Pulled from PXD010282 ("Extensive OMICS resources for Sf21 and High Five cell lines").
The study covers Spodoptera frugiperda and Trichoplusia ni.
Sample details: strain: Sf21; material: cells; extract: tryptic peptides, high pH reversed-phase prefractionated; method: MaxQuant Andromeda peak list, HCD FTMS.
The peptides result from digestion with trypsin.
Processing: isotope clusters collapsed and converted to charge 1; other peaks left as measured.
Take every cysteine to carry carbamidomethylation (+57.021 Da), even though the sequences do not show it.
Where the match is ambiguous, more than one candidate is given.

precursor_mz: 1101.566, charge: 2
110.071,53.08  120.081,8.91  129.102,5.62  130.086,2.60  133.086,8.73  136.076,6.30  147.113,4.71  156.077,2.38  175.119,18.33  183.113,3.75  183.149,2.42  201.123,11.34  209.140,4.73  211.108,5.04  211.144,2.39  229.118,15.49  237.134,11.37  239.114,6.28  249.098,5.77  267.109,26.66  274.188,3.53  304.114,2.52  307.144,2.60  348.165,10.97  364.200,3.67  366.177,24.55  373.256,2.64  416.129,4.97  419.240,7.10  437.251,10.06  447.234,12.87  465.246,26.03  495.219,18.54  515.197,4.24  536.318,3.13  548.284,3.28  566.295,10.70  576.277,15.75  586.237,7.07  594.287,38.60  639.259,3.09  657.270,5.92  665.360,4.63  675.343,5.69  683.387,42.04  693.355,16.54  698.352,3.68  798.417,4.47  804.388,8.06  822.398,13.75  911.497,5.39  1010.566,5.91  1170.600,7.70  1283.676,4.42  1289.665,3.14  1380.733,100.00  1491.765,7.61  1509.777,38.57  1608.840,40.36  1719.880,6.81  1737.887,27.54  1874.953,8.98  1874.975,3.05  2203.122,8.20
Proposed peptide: EVVHEVEPLCVLDFYVVR
Assignment confidence: secure
Other possibilities: none close
PTMs: only the fixed ones
Formula: C101H156N24O29S
Intensity explained: 89%
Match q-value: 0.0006
Peak labels:
110.071,53.08(imm. H)  120.081,8.91(imm. F)  129.102,5.62(none)  130.086,2.60(none)  133.086,8.73(none)  136.076,6.30(imm. Y)  147.113,4.71(none)  156.077,2.38(none)  175.119,18.33(y1)  183.113,3.75(none)  183.149,2.42(internal-PL-CO)  201.123,11.34(a2)  209.140,4.73(internal-VH-CO)  211.108,5.04(b2-H2O)  211.144,2.39(internal-PL)  229.118,15.49(b2)  237.134,11.37(internal-VH)  239.114,6.28(internal-HE-CO)  249.098,5.77(internal-HE-H2O)  267.109,26.66(internal-HE)  274.188,3.53(y2)  304.114,2.52(none)  307.144,2.60(none)  348.165,10.97(internal-VHE-H2O)  364.200,3.67(none)  366.177,24.55(internal-VHE)  373.256,2.64(y3)  416.129,4.97(none)  419.240,7.10(none)  437.251,10.06(a4)  447.234,12.87(b4-H2O)  465.246,26.03(b4)  495.219,18.54(internal-HEVE)  515.197,4.24(none)  536.318,3.13(y4)  548.284,3.28(none)  566.295,10.70(a5)  576.277,15.75(b5-H2O)  586.237,7.07(none)  594.287,38.60(b5)  639.259,3.09(none)  657.270,5.92(none)  665.360,4.63(a6)  675.343,5.69(b6-H2O)  683.387,42.04(y5)  693.355,16.54(b6)  698.352,3.68(internal-PLCVLD)  798.417,4.47(y6)  804.388,8.06(b7-H2O)  822.398,13.75(b7)  911.497,5.39(y7)  1010.566,5.91(y8)  1170.600,7.70(y9)  1283.676,4.42(y10)  1289.665,3.14(none)  1380.733,100.00(y11)  1491.765,7.61(y12-H2O)  1509.777,38.57(y12)  1608.840,40.36(y13)  1719.880,6.81(y14-H2O)  1737.887,27.54(y14)  1874.953,8.98(y15)  1874.975,3.05(none)  2203.122,8.20(none)